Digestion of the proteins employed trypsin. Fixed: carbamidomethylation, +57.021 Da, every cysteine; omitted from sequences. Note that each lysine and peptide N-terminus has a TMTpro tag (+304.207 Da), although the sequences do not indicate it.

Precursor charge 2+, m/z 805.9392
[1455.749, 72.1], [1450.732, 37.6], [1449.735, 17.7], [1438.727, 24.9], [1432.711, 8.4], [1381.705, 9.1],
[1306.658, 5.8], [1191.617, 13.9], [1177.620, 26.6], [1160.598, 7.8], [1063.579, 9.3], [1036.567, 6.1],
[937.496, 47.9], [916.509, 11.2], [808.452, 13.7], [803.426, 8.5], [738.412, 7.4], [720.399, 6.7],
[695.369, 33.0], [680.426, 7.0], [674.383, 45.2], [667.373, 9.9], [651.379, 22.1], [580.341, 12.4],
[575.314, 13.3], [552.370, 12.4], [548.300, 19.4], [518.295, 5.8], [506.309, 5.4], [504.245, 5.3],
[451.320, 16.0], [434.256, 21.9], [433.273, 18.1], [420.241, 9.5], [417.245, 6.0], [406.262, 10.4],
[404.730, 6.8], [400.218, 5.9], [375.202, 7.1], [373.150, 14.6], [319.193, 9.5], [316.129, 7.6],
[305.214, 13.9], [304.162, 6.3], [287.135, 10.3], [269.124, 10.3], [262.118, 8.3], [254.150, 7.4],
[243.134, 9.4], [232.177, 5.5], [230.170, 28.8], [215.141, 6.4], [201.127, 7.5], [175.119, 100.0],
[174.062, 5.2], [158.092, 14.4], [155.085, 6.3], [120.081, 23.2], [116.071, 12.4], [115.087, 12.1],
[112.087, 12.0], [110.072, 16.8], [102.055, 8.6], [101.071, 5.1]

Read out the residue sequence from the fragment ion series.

Precursor record: m/z 805.9392 | charge 2+ | neutral mass 1609.864 Da.

The y ladder begins at 19.018 (water plus a proton) and is read from the C-terminus:
y1 175.119: +156.101 = R
y2 304.162: +129.043 = E
y3 417.245: +113.083 = L/I
y4 518.295: +101.050 = T
y5 575.314: +57.019 = G
y6 674.383: +99.069 = V
y7 803.426: +129.043 = E
y8 916.509: +113.083 = L/I
y9 1063.579: +147.070 = F
y10 1177.620: +114.041 = N
What is left from the last y ion to MH+: 433.25 = E with the terminal +304.21

Here is the b series, read from the N-terminus and starting from a proton (1.007):
b1 434.256: +433.249 = E with the terminal +304.21
b2 548.300: +114.044 = N
b3 695.369: +147.069 = F
b4 808.452: +113.083 = L/I
b5 937.496: +129.044 = E
b6 1036.567: +99.071 = V

Match = ENFLEVGTLER, mass (calc.) = 1609.864 Da. Note that the steps do not separate L from I.

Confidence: near certain
Annotation:
102.055  immonium E
112.087  immonium R-NH3
120.081  immonium F
158.092  y(1)-NH3
175.119  y(1)
215.141  int. TL
243.134  int. LE
262.118  int. NF
287.135  y(2)-NH3
304.162  y(2)
305.214  intact tag
375.202  int. NFL
400.218  y(3)-NH3
406.262  a(1)
417.245  y(3)
434.256  b(1)
504.245  int. NFLE
518.295  y(4)
548.300  b(2)
575.314  y(5)
667.373  a(3)
674.383  y(6)
695.369  b(3)
803.426  y(7)
808.452  b(4)
916.509  y(8)
937.496  b(5)
1036.567  b(6)
1063.579  y(9)
1160.598  y(10)-NH3
1177.620  y(10)